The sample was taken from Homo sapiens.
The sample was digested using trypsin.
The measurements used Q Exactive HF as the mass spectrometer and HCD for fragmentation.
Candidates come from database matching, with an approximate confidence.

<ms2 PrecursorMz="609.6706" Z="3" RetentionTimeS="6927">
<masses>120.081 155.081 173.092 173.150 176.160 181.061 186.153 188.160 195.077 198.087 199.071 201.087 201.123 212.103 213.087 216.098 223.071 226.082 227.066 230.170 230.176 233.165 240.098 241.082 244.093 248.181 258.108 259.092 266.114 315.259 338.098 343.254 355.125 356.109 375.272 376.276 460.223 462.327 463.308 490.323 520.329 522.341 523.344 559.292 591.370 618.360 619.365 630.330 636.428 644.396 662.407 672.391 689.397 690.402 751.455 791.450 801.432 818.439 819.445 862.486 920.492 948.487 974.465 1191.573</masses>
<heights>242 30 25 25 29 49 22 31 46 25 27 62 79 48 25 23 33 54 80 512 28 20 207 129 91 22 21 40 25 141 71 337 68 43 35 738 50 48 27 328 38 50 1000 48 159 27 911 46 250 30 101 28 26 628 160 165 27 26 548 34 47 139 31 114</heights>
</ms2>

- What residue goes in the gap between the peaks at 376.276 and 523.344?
  Observed difference: 147.068. Matching residue: phenylalanine (F). Residue mass: 147.068.

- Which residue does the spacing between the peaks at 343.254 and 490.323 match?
  The gap amounts to 147.069; the matching residue is phenylalanine (F) at residue mass 147.068.

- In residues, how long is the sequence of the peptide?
  Residues: 11.

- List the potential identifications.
  #1 (+229.16)-LFEAEEQDLFK(+229.16) [0.99]

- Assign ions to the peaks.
  120.081 [Imm-F], 173.092 [int(EA-CO)], 201.087 [int(EA)], 216.098 [int(QD-CO)], 230.170 [whole tag], 240.098 [int(EQ-H2O)], 241.082 [int(EE-H2O)], 244.093 [int(QD)], 258.108 [int(EQ)], 259.092 [int(EE)], 315.259 [a1], 343.254 [b1], 376.276 [y1], 462.327 [a2], 490.323 [b2], 523.344 [y2], 591.370 [a3], 619.365 [b3], 636.428 [y3], 662.407 [a4], 672.391 [b4-H2O], 690.402 [b4], 751.455 [y4], 791.450 [a5], 801.432 [b5-H2O], 819.445 [b5], 862.486 [y5-NH3], 920.492 [a6], 948.487 [b6], 1191.573 [b8]
Looks chimeric with: (+229.16)-DDVAQTDLLQIDPNFGSK(+229.16) (4+, m/z 609.33): 460.223 [b2], 463.308 [y2], 520.329 [y3], 559.292 [b3], 630.330 [b4], 974.465 [b7]